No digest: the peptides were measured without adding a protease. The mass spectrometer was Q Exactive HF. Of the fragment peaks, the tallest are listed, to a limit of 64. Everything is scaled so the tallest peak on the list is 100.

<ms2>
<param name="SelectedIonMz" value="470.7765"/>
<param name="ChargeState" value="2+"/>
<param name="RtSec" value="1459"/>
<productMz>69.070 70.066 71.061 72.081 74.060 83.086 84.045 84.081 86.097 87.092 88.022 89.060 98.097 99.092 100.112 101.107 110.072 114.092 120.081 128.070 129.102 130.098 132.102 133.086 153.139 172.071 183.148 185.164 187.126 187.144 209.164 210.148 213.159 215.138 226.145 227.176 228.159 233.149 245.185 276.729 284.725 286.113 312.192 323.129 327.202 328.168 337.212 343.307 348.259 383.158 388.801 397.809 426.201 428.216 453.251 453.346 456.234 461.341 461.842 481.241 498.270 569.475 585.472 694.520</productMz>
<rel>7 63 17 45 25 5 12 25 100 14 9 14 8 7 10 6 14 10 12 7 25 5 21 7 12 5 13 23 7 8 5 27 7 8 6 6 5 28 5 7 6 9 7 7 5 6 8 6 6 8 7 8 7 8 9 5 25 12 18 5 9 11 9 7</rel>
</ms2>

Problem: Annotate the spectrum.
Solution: 132.102 [y(1) +I]; 233.149 [y(2) +T]; 213.159 [b(2) +VI]; 327.202 [b(3) +N]; 498.270 [b(5) +GN]; 114.092 [y(1)-H2O]; 215.138 [y(2)-H2O]; 481.241 [b(5)-NH3]; 185.164 [a(2)]; 286.113 [int NGN]; 312.192 [int PIT]; 70.066 [imm. P]; 72.081 [imm. V]; 74.060 [imm. T]; 86.097 [imm. L/I]

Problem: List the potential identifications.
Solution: VINGNPITI
Chance of being right: 98%
Runners-up: -